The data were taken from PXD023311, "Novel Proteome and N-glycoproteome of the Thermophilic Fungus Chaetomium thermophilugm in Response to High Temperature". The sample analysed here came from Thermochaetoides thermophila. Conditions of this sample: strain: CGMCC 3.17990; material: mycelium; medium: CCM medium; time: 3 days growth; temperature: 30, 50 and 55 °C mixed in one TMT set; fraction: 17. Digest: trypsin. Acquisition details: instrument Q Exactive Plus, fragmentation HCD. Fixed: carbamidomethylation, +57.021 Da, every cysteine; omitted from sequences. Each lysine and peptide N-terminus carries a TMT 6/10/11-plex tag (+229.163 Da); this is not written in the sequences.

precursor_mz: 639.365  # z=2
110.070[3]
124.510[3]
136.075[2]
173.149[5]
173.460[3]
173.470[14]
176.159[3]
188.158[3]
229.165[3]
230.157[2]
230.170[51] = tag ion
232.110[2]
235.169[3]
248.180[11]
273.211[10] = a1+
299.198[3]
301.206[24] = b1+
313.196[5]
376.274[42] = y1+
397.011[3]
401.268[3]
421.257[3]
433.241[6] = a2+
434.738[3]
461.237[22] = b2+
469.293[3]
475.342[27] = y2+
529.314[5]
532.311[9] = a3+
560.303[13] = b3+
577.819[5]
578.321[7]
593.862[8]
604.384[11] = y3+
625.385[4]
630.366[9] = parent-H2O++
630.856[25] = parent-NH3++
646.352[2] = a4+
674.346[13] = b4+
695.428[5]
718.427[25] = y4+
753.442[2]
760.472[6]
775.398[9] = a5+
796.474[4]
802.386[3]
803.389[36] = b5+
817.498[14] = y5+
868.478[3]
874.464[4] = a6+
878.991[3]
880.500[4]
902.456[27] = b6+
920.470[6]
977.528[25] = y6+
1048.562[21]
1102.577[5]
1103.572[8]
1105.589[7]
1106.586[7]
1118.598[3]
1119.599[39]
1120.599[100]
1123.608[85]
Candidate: ACVNEVK (prob. 99%)
Molecular formula: C49[13C]8H98N12[15N]2O16S; Theoretical neutral mass: 1276.7215 Da; Share of listed intensity explained: 49%; Cleavages seen: 6 of 6; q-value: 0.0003; Protein's organism: Chaetomium thermophilum; Observed mass: 1276.715 Da